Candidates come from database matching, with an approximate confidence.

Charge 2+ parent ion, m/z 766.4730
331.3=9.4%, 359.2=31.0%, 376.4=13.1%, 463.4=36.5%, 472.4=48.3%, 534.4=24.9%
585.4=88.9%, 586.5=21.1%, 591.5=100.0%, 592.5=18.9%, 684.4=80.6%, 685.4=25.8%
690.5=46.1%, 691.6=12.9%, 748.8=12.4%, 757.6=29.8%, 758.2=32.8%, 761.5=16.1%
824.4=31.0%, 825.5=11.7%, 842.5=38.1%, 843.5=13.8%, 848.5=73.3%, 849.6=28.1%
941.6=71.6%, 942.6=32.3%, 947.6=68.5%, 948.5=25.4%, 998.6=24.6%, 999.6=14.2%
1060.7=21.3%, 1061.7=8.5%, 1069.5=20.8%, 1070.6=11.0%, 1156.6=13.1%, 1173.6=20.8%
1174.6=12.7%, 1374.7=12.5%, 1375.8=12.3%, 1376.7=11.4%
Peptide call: (+229.16)-ELIVSAVGASK(+229.16) - 0.99
Modifications: a TMT 6/10/11-plex tag on the N-terminus and a TMT 6/10/11-plex tag on K11
Monoisotopic mass: 1530.9387 Da
Error: -4.7 ppm
Explained intensity: 91%
Protein's organism: Sparus aurata
Measured neutral mass: 1530.931 Da
Assigned peaks: a1 (331.3); b1 (359.2); y1 (376.4); y2 (463.4); b2 (472.4); y3 (534.4); b3 (585.4); b3 13C (586.5); y4 (591.5); y4 13C (592.5); b4 (684.4); b4 13C (685.4); y5 (690.5); y5 13C (691.6); precursor-18(2+) (757.6); y6 (761.5); b6-18 (824.4); b6-18 13C (825.5); b6 (842.5); b6 13C (843.5); y7 (848.5); y7 13C (849.6); b7 (941.6); b7 13C (942.6); y8 (947.6); y8 13C (948.5); b8 (998.6); b8 13C (999.6); y9 (1060.7); y9 13C (1061.7); b10 (1156.6); y10 (1173.6); y10 13C (1174.6)

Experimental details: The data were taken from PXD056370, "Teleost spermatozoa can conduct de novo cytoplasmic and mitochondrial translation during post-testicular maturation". Taxonomy: Sparus aurata. The digesting enzyme was trypsin. Fragmentation was carried out by CID. Fragment m/z values are accurate only to about 0.5.